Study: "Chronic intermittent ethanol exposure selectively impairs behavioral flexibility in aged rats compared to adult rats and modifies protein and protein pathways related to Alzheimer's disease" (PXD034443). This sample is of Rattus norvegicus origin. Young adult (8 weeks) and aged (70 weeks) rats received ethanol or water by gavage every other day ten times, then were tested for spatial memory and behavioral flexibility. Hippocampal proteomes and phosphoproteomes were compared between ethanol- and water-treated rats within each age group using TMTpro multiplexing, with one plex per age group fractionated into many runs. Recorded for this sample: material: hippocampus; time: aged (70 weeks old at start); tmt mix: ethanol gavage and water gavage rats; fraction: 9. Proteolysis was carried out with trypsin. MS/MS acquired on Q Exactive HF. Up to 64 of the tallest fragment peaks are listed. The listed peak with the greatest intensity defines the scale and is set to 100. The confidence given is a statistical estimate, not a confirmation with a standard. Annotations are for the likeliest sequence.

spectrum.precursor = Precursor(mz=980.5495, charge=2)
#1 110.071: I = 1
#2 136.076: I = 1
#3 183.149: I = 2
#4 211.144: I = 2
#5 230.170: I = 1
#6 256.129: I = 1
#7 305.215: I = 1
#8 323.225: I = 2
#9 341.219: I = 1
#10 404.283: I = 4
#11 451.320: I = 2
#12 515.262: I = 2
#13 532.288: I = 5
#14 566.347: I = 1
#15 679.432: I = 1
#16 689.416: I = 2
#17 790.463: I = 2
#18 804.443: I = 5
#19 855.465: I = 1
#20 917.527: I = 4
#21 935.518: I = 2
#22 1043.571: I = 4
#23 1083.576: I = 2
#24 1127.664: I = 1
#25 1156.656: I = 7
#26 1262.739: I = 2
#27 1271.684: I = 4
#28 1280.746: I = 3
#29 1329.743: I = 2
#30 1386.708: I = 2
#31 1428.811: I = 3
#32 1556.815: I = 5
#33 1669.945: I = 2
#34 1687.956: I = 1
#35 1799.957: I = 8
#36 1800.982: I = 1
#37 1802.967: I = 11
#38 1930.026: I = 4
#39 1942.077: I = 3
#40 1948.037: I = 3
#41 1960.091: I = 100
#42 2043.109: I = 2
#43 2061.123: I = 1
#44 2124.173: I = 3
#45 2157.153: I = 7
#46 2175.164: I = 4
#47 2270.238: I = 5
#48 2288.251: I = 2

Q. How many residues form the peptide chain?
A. Length: 15 residues.

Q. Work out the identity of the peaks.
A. 532.288 (y4), 1043.571 (y9), 1156.656 (y10), 1271.684 (y11), 1386.708 (y12), 1556.815 (y14), 404.283 (b1), 689.416 (b4), 804.443 (b5), 917.527 (b6), 1127.664 (b8), 1329.743 (b10), 1428.811 (b11), 515.262 (y4-NH3), 1960.091 (p), 136.076 (imm. Y), 305.215 (intact tag)

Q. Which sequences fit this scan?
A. (tmtpro)-VGLDDLPLMAVPPYR [99%]